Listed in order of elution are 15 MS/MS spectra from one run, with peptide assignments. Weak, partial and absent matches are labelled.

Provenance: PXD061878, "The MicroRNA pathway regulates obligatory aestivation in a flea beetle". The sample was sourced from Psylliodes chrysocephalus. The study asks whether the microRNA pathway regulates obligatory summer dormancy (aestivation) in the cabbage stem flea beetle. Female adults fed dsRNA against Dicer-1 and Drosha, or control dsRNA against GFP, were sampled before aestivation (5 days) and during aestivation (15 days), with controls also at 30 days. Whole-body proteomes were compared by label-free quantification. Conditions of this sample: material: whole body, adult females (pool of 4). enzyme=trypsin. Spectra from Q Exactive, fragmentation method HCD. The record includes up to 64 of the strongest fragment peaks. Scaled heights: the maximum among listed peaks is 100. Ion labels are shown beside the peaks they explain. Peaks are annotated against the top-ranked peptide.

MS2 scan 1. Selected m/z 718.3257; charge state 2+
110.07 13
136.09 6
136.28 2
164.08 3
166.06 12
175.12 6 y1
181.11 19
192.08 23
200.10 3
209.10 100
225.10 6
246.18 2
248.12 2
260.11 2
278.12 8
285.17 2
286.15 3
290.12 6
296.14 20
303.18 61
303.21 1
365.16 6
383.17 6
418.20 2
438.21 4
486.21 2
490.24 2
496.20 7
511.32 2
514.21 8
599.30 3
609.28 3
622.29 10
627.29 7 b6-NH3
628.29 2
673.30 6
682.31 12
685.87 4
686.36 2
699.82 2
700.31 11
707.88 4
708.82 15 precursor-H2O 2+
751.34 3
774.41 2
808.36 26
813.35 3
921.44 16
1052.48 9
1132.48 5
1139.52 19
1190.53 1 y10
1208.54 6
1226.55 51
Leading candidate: FPEGGREDEWGR via the M+1 peak
ID confidence: toss-up, 40%

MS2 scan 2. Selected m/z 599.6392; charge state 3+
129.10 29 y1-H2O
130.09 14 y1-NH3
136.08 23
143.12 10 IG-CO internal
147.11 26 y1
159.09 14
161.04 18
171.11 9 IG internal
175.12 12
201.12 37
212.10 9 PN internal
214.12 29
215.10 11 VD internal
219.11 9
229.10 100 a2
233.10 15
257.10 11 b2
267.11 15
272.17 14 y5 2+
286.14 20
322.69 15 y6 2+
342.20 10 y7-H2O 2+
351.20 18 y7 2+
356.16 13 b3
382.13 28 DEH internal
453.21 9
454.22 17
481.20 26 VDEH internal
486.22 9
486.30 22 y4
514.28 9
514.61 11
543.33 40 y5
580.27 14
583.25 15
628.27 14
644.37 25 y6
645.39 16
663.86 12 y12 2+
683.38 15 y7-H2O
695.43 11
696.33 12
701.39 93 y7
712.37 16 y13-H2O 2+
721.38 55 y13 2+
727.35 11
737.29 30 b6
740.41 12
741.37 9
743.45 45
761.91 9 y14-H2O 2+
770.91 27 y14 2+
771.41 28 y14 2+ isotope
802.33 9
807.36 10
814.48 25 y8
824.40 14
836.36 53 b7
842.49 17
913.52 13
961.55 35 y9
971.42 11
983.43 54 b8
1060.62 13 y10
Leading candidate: C[Pyro-carbamidomethyl]IVDEHVFIGTGPNKK
ID confidence: likely, 75%

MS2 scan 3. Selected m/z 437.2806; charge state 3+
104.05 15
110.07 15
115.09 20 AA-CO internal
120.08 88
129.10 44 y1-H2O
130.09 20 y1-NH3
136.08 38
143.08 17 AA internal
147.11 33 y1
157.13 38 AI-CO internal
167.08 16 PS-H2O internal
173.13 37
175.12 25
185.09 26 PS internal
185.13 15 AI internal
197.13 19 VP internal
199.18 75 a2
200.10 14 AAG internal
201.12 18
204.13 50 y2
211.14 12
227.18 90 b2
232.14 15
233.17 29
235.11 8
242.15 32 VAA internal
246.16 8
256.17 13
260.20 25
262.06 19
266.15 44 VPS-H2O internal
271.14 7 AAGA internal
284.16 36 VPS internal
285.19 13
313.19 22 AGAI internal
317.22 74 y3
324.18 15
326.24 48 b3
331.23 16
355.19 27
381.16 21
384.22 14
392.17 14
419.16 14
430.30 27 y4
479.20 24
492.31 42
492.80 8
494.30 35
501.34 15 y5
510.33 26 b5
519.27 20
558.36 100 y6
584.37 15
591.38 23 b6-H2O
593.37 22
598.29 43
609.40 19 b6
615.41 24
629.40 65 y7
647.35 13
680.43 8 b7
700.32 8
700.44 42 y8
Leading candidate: LLVPSVAAGAIIGK via the M+1 peak
ID confidence: near certain, 99%
Molecular formula: C61H109N15O16 | Intensity explained: 59%

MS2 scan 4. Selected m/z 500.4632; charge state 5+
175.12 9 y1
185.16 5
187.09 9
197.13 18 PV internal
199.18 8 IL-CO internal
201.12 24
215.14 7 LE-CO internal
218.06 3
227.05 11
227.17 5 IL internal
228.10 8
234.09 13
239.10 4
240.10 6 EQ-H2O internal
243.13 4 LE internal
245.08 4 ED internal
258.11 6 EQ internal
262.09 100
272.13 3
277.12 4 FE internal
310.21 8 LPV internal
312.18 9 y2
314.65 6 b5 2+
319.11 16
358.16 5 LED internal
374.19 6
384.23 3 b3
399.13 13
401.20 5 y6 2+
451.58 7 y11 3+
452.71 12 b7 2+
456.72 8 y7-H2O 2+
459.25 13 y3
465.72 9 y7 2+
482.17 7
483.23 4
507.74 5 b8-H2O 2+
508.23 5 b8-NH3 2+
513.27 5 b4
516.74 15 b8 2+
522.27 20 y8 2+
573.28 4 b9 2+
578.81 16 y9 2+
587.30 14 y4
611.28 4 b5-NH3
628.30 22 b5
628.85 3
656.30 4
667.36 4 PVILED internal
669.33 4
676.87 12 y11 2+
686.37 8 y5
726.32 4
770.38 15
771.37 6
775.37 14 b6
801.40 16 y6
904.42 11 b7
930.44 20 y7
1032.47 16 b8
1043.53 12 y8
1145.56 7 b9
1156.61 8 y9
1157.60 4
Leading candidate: LRNEDFEQLPVILEDVQFHR via the M+1 peak
ID confidence: near certain, 99%
Molecular formula: C112H173N31O34 | Intensity explained: 59%

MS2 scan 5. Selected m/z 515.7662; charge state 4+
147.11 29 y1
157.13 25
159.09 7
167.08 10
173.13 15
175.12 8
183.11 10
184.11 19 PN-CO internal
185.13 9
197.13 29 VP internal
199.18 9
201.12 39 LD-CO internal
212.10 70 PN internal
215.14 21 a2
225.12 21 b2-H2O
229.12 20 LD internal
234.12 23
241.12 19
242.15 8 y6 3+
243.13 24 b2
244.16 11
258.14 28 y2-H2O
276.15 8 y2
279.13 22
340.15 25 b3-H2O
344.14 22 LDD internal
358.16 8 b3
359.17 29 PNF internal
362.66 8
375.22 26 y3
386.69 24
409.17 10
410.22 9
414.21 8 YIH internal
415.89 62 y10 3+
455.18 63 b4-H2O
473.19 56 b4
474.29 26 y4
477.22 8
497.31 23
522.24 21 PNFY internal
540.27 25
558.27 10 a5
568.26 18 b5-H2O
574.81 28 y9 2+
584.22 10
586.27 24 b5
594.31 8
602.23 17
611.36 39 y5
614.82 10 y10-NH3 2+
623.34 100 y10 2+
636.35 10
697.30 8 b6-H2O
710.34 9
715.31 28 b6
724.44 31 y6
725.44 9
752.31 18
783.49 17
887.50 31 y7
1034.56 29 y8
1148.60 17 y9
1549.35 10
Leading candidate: ELDDIEVPNFYIHVVEK via the M+1 peak
ID confidence: near certain, 99%
Molecular formula: C95H143N21O30 | Intensity explained: 73%

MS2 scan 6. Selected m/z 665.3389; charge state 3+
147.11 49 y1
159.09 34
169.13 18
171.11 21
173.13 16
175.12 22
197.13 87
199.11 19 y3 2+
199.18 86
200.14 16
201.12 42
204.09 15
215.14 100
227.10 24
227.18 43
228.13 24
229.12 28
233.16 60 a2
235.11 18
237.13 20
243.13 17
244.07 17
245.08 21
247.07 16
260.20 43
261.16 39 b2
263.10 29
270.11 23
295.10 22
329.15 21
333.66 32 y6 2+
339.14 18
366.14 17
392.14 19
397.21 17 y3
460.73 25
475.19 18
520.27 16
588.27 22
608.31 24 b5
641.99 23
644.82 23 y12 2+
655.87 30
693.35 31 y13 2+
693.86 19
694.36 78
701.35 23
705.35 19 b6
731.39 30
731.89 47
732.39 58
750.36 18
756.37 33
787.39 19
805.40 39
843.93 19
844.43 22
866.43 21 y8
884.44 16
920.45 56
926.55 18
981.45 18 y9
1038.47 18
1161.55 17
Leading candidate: FLSPYPPPIDSLPGDYSK via the M+1 peak
ID confidence: very likely, 85%
Molecular formula: C95H137N19O28 | Intensity explained: 19%

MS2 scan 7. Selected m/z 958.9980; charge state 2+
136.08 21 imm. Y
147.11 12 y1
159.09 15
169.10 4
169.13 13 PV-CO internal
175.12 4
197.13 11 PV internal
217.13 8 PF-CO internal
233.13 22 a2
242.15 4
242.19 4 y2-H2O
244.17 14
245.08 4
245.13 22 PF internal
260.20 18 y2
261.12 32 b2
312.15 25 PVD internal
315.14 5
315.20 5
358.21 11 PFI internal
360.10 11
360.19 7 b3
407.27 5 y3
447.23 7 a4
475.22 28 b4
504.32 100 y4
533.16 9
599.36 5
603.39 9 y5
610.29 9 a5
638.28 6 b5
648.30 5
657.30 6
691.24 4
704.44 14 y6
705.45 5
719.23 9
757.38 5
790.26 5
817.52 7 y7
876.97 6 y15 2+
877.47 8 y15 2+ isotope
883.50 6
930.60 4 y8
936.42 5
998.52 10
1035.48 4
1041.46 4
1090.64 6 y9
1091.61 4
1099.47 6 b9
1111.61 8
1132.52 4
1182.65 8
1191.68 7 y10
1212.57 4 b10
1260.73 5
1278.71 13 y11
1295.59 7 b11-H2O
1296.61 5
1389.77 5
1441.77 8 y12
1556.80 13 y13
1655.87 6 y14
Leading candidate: YPVDYSTC[Carbamidomethyl]LITVPFIK via the M+1 peak
ID confidence: near certain, 99%
Molecular formula: C91H138N18O25S | Intensity explained: 71%

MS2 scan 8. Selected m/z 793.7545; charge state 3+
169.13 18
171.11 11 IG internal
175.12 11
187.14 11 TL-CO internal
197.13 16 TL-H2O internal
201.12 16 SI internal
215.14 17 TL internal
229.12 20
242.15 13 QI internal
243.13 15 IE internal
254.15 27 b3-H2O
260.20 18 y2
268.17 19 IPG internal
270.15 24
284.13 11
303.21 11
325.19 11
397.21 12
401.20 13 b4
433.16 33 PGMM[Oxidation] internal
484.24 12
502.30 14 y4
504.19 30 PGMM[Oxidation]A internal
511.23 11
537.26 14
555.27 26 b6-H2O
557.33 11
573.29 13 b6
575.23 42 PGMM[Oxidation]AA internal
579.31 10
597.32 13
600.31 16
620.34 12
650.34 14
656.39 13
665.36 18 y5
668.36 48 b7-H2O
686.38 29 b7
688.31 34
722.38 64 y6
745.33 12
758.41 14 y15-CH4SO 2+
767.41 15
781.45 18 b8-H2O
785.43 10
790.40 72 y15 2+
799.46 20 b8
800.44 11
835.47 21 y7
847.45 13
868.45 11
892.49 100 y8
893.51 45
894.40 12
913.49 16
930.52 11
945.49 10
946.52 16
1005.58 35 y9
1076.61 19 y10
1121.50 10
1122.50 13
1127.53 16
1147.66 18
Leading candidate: ASIEATLIPGMM[Oxidation]AAIGLGYNQIK via the M+1 peak
ID confidence: toss-up, 50%
Competing matches: ASIEATLIPGM[Oxidation]MAAIGLGYNQIK via the M+1 peak (toss-up, 40%); ASIEATLIP[Oxidation]GMMAAIGLGYNQIK via the M+1 peak (long shot, 5%)

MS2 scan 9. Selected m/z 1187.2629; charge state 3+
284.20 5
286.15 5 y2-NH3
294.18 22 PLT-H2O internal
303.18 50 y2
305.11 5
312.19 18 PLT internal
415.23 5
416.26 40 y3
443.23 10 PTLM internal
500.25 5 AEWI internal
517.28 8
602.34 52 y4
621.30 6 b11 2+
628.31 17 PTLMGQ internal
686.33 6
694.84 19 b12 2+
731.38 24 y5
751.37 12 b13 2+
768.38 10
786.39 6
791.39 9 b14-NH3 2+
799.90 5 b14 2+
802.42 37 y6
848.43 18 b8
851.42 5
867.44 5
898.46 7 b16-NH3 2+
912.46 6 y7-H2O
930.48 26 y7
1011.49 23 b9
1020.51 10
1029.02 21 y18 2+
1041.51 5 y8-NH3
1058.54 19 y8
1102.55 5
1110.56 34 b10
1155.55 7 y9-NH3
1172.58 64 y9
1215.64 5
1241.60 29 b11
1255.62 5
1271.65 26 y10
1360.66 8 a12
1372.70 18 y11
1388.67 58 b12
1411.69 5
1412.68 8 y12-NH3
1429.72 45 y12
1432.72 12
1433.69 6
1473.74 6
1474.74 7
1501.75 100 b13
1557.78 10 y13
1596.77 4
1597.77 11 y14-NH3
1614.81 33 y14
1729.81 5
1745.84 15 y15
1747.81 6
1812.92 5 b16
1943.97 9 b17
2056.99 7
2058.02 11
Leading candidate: DGNPLTLHYVMFIPTLMGQGTVNQQAEWIQR via the M+2 peak
ID confidence: near certain, 99%
Molecular formula: C159H245N43O46S2 | Intensity explained: 86%

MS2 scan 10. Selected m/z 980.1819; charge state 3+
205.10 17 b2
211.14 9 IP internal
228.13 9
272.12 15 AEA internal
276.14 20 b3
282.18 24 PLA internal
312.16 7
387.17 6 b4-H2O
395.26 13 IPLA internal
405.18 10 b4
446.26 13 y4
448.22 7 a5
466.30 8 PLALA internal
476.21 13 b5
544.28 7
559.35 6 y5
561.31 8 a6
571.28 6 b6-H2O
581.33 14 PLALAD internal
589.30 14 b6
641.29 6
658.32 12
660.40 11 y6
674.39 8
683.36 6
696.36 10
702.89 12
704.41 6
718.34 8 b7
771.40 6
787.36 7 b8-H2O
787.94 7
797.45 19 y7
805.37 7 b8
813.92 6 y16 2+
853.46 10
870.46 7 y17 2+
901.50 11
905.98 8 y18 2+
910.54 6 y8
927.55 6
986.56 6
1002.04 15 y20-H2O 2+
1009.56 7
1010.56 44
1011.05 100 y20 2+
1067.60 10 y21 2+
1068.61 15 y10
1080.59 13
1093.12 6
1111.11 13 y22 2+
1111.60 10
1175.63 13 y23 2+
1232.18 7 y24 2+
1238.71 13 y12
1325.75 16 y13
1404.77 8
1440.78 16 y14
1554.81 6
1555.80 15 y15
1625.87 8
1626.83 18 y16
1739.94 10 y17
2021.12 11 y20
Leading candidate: GFAEALESIPLALADN[Deamidated]SGLSAIHTLGEIK
ID confidence: near certain, 99%
Molecular formula: C131H212N32O44 | Intensity explained: 70%

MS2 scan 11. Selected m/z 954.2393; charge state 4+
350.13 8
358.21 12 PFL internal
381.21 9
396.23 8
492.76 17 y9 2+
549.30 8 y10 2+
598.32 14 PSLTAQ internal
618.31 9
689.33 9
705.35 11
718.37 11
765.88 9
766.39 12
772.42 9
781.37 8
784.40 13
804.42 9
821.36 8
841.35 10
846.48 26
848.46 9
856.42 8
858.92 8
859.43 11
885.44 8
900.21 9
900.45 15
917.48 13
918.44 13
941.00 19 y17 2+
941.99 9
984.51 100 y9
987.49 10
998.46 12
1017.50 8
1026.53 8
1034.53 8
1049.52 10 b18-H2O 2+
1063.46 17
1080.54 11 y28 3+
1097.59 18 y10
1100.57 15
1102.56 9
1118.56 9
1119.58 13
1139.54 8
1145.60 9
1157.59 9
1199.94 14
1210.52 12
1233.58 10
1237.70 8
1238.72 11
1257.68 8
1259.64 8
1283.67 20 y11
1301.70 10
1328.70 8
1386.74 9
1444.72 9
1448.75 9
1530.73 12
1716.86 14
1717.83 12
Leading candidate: NTPFLYDLVMTHALEWPSLTAQWLPDVTRPDGK via the M+2 peak
ID confidence: toss-up, 55%

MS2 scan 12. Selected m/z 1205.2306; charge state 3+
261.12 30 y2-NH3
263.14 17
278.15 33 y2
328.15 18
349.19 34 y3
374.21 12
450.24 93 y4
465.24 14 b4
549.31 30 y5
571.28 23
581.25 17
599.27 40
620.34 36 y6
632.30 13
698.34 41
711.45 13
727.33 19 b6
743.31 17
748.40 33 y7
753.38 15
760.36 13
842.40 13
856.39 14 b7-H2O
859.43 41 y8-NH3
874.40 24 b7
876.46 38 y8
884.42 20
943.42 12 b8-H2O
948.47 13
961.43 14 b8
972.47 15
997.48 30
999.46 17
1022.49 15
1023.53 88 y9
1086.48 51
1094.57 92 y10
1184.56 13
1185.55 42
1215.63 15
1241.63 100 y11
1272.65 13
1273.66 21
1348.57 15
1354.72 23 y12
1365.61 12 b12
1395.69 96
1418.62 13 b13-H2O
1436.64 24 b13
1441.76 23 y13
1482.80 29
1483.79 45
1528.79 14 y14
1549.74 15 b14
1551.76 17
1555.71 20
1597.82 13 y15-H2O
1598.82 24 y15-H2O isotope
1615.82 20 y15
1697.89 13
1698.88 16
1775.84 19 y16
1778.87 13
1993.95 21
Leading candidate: ISYTFDFSGPSYAIDTAC[Carbamidomethyl]SSSLFAFQQAVTAMK via the M+2 peak
ID confidence: near certain, 99%
Molecular formula: C163H239N37O52S2 | Intensity explained: 54%

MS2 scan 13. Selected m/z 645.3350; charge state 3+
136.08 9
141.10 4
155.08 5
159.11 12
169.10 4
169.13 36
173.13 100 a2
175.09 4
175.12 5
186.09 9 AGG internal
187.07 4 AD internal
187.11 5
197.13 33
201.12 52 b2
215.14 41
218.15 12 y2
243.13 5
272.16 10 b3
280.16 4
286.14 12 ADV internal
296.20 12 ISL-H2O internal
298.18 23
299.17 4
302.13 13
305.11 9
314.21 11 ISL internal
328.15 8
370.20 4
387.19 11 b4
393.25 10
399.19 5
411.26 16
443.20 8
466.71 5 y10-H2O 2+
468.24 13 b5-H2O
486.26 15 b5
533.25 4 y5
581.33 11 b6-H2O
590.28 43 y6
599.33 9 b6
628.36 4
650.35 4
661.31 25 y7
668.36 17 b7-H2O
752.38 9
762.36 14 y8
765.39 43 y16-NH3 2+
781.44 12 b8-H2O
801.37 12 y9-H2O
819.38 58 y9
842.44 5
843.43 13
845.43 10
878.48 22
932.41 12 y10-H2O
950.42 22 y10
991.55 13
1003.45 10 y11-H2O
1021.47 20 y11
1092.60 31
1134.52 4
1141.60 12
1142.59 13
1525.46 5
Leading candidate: SLADVISLLAMGTAGGEEAK via the M+1 peak
ID confidence: near certain, 99%
Molecular formula: C82H141N21O30S | Intensity explained: 58%

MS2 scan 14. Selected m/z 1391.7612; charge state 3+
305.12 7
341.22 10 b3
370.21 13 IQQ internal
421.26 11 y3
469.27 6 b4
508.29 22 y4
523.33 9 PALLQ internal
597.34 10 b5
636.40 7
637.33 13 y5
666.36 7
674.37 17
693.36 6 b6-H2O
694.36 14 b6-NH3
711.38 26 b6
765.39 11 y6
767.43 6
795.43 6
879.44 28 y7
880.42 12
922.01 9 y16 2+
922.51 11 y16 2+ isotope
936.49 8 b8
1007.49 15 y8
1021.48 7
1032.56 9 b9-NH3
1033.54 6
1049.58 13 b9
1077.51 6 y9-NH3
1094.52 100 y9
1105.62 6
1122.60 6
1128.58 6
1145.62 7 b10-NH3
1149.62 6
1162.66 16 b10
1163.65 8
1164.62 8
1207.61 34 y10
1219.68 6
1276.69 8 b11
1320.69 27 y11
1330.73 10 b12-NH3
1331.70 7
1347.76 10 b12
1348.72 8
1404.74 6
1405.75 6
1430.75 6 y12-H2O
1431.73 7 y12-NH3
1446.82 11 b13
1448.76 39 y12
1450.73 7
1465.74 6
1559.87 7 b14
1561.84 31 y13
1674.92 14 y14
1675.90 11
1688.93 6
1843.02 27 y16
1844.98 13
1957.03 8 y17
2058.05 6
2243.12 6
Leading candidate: QVIQQNPQLLNAVLQQIGQTNPALLQLISQNQESFVR via the M+2 peak
ID confidence: very likely, 90%
Molecular formula: C183H304N54O57 | Intensity explained: 75%

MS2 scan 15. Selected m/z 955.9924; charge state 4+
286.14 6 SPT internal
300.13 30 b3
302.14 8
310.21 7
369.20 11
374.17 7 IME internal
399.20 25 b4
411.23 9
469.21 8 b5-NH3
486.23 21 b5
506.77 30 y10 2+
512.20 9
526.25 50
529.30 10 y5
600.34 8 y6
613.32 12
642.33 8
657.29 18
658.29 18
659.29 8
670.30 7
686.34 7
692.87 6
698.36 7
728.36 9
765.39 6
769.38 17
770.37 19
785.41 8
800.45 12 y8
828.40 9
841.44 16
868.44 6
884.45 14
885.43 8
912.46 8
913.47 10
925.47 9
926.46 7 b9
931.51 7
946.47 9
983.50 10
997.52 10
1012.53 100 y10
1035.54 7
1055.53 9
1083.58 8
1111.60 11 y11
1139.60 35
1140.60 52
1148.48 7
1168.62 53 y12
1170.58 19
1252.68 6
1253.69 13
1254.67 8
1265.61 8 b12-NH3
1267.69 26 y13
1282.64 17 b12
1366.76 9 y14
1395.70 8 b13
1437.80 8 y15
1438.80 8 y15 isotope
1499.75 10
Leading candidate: GNQVSPTELENLIMEIEGITDVAVVGVPDSLAGEVPK via the M+1 peak
ID confidence: very likely, 90%
Molecular formula: C166H275N41O59S | Intensity explained: 43%